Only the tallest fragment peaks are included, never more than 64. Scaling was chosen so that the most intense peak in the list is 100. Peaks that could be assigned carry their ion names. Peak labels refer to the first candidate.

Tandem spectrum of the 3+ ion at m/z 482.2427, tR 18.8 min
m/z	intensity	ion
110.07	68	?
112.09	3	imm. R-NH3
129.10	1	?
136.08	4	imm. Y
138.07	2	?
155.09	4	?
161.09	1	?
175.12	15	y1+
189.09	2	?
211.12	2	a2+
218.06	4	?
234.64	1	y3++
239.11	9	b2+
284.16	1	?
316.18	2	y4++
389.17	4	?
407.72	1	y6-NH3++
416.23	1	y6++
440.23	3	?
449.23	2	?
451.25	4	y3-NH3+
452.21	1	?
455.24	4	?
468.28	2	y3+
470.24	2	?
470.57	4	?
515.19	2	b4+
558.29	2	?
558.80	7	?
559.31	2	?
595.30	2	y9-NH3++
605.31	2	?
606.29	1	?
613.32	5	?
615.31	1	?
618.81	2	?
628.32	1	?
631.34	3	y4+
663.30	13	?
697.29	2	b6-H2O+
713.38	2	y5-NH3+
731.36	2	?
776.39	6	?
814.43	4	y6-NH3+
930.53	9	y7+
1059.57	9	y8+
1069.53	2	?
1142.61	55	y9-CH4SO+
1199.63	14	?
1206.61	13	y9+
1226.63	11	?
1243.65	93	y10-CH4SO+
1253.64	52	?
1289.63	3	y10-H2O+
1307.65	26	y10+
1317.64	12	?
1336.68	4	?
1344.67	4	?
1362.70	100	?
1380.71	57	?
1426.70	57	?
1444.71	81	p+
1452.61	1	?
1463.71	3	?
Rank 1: HTM(ox)EVTVYHRR (0.90)
PTMs: oxidation on M3
Formula: C61H97N21O18S
Error: +1.5 ppm
Explained intensity: 43%
Bond coverage: 8 of 10
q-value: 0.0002
From protein: Melanocyte protein PMEL (PMEL, P40967)
Protein positions: 182-192
Protein's organism: Homo sapiens
Observed mass: 1443.706 Da
Stretches of unproven order: T6-V7, H9-R10

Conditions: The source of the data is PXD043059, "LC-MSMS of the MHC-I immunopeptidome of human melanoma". The sample was sourced from Homo sapiens. Sample conditions: extract: MHC class I immunoprecipitated peptides. Protease digestion: not performed. The measurements were made on orbitrap.